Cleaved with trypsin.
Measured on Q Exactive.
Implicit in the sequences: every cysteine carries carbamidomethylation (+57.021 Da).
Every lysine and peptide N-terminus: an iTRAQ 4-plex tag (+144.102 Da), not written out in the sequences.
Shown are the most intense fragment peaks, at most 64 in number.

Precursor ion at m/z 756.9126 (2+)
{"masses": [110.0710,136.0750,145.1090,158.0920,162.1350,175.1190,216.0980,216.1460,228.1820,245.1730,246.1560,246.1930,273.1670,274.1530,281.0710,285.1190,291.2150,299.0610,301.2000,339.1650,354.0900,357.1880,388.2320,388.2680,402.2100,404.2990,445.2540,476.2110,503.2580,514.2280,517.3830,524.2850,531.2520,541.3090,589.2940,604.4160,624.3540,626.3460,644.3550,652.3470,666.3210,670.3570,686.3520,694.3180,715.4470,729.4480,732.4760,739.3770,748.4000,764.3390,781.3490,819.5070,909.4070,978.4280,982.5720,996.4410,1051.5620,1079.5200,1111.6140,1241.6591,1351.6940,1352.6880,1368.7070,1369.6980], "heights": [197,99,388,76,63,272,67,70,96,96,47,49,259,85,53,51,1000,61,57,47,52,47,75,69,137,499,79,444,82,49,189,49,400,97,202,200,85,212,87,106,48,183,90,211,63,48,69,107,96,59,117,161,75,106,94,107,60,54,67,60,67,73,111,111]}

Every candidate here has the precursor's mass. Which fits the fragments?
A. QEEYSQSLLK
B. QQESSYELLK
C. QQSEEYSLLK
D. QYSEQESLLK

A. Ion types: b and y; matched: 15 for A, 5 for B, 7 for C and 7 for D.

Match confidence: secure, 99%
What each peak is: imm. Y at 136.0750; intact tag at 145.1090; internal SQ at 216.0980; a1 at 245.1730; b1 at 273.1670; y1 at 291.2150; b2 at 402.2100; y2 at 404.2990; a3 at 503.2580; b3-NH3 at 514.2280; y3 at 517.3830; b3 at 531.2520; y4 at 604.4160; a4 at 666.3210; b4 at 694.3180; y5-NH3 at 715.4470; y5 at 732.4760; p-NH3(2+) at 748.4000; b5 at 781.3490; y6 at 819.5070; b6 at 909.4070; b7-H2O at 978.4280; y7 at 982.5720; b7 at 996.4410; y8 at 1111.6140